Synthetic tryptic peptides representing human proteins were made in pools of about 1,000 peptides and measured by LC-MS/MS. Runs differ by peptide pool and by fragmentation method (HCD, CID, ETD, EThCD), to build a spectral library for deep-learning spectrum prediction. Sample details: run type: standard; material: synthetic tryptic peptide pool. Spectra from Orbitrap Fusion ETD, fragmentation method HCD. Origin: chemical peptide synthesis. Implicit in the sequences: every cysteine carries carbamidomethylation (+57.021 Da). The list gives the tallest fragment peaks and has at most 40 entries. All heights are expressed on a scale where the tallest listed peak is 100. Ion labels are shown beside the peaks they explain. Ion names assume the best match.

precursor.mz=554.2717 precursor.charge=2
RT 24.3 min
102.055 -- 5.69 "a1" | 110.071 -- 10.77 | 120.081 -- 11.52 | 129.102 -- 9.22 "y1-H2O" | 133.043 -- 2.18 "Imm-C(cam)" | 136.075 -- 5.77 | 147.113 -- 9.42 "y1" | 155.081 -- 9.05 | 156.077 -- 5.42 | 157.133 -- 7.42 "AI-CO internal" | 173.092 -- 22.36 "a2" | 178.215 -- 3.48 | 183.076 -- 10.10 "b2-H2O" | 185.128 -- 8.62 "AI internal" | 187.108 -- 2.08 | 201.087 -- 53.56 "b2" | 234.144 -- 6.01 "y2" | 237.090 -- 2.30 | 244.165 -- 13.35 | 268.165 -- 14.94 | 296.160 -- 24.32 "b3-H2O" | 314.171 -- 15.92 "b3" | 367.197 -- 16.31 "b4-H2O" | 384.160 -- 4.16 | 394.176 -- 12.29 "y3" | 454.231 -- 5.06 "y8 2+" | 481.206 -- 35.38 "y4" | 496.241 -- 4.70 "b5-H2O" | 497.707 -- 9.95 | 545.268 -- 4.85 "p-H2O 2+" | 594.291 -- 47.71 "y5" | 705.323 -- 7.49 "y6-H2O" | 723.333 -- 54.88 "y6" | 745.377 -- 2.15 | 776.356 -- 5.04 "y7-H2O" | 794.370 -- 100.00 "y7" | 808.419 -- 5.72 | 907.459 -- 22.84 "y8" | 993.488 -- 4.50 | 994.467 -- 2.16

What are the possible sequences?
EAIAELSCSK, probability 0.99

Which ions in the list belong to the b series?
b2 and b3.

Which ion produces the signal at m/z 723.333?
Peak m/z 723.333 -> y6: the last 6 residues (ELSCSK), charge 1+.